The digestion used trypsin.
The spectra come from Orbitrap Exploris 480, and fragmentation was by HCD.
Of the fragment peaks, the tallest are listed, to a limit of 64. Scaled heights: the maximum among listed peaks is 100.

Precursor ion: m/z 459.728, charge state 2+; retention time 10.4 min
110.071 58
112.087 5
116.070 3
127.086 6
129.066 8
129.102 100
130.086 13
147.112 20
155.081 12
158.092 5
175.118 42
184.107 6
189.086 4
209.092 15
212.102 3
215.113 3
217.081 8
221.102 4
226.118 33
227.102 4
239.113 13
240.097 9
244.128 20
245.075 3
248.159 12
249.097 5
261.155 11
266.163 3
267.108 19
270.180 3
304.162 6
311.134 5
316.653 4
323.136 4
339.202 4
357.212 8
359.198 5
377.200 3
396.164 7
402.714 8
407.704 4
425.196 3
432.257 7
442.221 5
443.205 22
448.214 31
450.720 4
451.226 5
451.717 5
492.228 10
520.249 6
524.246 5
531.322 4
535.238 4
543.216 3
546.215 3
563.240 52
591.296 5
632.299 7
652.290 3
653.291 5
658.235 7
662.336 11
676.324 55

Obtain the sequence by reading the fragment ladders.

Since the precursor at m/z 459.728 has charge 2+, its neutral mass is 917.441 Da.

Here is the y series, read from the C-terminus and starting from water plus a proton (19.018):
y1 147.112: +128.094 = K
y2 248.159: +101.047 = T
y3 377.200: +129.041 = E
y4 492.228: +115.028 = D
y5 591.296: +99.068 = V
y6 662.336: +71.040 = A
Delta (MH+ - last y): 256.11 = tentatively Q + Q

Together the steps give {256.11}AVDETK, with each open stretch written as its mass.

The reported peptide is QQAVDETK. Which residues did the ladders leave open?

QQ weighs 256.117, for the gap of 256.11.
Peptide mass: 917.445 Da (calculated).

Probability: 99%
Matched peaks:
y1: 147.11
y2: 248.16
y3: 377.20
y4: 492.23
y5: 591.30
y6: 662.34
y1-H2O: 129.10
y1-NH3: 130.09
b2-H2O: 239.11
b2-NH3: 240.10
b3-NH3: 311.13
b5-H2O: 524.25
b6-H2O: 653.29
parent-H2O²⁺: 450.72